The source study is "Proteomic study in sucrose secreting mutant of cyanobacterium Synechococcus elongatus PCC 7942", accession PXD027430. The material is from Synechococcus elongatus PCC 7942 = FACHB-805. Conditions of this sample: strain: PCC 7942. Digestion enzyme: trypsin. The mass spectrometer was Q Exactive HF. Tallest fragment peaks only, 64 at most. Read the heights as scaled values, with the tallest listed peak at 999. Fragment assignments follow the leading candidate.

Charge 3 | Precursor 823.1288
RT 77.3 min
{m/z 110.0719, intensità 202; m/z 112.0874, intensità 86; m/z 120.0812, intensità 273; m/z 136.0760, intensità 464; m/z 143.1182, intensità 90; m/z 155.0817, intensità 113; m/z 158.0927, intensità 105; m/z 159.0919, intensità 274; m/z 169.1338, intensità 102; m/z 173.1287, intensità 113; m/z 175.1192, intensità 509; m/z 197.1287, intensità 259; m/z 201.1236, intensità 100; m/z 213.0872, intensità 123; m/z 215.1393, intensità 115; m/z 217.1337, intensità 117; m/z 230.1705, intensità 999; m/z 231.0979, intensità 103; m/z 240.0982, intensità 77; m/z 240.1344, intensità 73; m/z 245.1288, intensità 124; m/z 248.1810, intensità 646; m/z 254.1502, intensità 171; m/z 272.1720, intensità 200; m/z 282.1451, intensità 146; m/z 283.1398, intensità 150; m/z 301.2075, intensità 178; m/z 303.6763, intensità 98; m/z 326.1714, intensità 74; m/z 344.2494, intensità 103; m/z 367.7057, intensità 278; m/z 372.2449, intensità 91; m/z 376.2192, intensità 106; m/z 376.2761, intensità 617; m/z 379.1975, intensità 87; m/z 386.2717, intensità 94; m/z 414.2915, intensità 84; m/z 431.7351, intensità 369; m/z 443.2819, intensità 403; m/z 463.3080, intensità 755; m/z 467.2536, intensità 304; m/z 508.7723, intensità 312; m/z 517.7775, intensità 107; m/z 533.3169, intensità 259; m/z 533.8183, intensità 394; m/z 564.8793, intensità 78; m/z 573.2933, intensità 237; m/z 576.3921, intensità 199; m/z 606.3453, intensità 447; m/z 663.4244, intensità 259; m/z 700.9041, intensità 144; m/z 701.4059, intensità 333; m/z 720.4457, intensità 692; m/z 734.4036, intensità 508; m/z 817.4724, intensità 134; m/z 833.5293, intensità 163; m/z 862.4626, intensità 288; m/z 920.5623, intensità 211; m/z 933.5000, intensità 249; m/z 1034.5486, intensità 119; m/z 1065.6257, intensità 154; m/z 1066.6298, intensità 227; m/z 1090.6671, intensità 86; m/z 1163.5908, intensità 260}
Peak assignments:
ion	m/z
y1	376.2761
y2	463.3080
y3	576.3921
y4	663.4244
y5	720.4457
y6	833.5293
y7	920.5623
y9	1090.6671
b1	301.2075
b2	372.2449
b3	443.2819
b4	606.3453
b5	734.4036
b6	862.4626
b7	933.5000
b8	1034.5486
b9	1163.5908
a2	344.2494
int LS-CO	173.1287
int IT-H2O	197.1287
int LS	201.1236
int TE-H2O	213.0872
int IT	215.1393
int TE	231.0979
immonium Y	136.0760
intact tag	230.1705
Interpretation: (tmt)-AAAYQQATEITGLSIGSLSK(tmt) (prob. 99%)
Modifications: a TMT 6/10/11-plex tag on the N-terminus and a TMT 6/10/11-plex tag on K20
Chemical formula: C103[13C]8H185N25[15N]2O35
Theoretical neutral mass: 2466.3735 Da
Precursor mass error: -3.6 ppm
Backbone bonds with an ion: 17 of 19
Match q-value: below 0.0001
From protein: Transcriptional regulator, XRE family (Synpcc7942_0077, Q31S60)
Protein positions: 26-45
Taxon: Synechococcus elongatus
Observed mass: 2466.365 Da
Residues whose order the peaks leave open: I10-T11, G12-L13